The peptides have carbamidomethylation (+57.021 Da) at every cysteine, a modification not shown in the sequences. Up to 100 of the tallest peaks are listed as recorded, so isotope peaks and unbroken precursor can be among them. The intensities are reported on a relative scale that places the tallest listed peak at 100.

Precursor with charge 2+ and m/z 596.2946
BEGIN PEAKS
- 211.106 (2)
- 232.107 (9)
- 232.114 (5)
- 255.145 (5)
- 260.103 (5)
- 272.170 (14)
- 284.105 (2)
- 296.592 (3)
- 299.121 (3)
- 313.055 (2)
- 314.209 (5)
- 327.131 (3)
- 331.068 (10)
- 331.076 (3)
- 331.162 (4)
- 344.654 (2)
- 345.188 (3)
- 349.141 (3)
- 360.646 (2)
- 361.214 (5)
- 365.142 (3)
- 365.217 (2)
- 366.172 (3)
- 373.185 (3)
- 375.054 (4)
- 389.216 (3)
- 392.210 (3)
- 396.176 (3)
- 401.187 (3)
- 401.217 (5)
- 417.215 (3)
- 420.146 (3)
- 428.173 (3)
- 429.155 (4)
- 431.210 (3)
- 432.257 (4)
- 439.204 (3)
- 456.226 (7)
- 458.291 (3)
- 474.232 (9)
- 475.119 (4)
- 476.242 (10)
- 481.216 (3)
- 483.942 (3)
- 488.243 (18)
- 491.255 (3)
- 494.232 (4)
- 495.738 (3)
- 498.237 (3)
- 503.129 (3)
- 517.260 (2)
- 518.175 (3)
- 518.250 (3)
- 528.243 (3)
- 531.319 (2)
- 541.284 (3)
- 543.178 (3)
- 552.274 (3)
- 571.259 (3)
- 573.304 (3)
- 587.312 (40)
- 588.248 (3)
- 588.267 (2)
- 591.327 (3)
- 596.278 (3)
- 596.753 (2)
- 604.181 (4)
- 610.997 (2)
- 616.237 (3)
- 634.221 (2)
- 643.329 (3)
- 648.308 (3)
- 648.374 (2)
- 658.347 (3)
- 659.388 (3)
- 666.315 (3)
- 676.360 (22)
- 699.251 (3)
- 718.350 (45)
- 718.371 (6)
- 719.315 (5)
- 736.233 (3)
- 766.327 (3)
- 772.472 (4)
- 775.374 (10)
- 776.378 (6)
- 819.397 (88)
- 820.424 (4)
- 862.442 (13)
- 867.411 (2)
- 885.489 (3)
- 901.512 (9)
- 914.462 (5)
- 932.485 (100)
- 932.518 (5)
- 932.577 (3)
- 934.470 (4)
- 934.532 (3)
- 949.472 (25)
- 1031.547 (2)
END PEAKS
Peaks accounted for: y_2 = 272.170, y_3 = 401.217, y_4 = 488.243, y_5 = 587.312, y_6 = 718.350, y_7 = 819.397, y_8 = 932.485, y_9 = 1031.547, b_2 = 260.103, b_3 = 373.185, b_4 = 474.232, y_2-17 = 255.145, y_8-18 = 914.462, b_4-18 = 456.226, a_2 = 232.107, a_3 = 345.188
Match: CVITMVSEPR 0.99
PTMs: only the fixed ones
Monoisotopic mass: 1190.5788 Da
Mass error: -3.5 ppm
Matched intensity: 52%
Cleavages seen: 8 of 9
Neutral mass: 1190.575 Da
Stretches of unproven order: P9-R10

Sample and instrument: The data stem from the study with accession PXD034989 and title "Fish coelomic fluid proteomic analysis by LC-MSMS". Protease: trypsin. The data come from timsTOF Pro.